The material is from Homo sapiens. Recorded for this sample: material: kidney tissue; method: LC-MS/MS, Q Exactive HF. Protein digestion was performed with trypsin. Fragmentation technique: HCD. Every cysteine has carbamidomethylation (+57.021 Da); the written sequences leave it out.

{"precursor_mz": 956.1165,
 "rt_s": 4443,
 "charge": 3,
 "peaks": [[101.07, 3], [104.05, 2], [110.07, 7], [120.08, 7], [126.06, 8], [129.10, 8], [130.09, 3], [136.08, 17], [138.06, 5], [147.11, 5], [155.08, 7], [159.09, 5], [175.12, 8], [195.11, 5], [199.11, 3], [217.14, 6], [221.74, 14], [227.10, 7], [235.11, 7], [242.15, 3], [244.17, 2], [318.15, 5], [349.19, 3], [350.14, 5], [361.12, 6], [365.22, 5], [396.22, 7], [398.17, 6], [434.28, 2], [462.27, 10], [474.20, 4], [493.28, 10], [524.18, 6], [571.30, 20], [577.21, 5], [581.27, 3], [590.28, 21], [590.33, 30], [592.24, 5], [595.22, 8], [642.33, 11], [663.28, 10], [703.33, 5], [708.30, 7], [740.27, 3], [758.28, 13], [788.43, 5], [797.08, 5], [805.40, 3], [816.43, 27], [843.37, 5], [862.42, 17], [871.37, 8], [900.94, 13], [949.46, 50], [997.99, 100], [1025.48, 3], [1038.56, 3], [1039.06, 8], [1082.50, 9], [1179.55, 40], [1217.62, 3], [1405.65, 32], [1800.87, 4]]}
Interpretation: GGMDYAYIPPPGLQPEPGYGYAPNQGR as its M+1 isotope - very likely
Modified residues: none | Molecular formula: C130H185N33O39S | Monoisotopic mass: 2864.3228 Da | Matched intensity: 78% | Backbone bonds with an ion: 16 of 26 | Species: Homo sapiens | Neutral mass: 2865.328 Da (M+1 peak)
Interpreted peaks: 175.12 [y1]; 571.30 [y5]; 642.33 [y6]; 805.40 [y7]; 862.42 [y8]; 1025.48 [y9]; 1082.50 [y10]; 1179.55 [y11]; 590.28 [y11^2+]; 1405.65 [y13]; 703.33 [y13^2+]; 1800.87 [y17]; 900.94 [y17^2+]; 949.46 [y18^2+]; 997.99 [y19^2+]; 361.12 [b4]; 524.18 [b5]; 595.22 [b6]; 758.28 [b7]; 871.37 [b8]; 577.21 [b6-H2O]; 740.27 [b7-H2O]; 843.37 [a8]; 155.08 [internal-PG]; 195.11 [internal-PP]; 199.11 [internal-PE-CO]; 227.10 [internal-PE]; 235.11 [internal-YA]; 242.15 [internal-LQ]; 318.15 [internal-PGY]; 349.19 [internal-PPPG]; 350.14 [internal-DYA]; 365.22 [internal-PPGL]; 396.22 [internal-PGLQ]; 398.17 [internal-YAY]; 462.27 [internal-PPPGL]; 493.28 [internal-PPGLQ]; 590.33 [internal-PPPGLQ]; 101.07 [immonium Q]; 104.05 [immonium M]; 136.08 [immonium Y]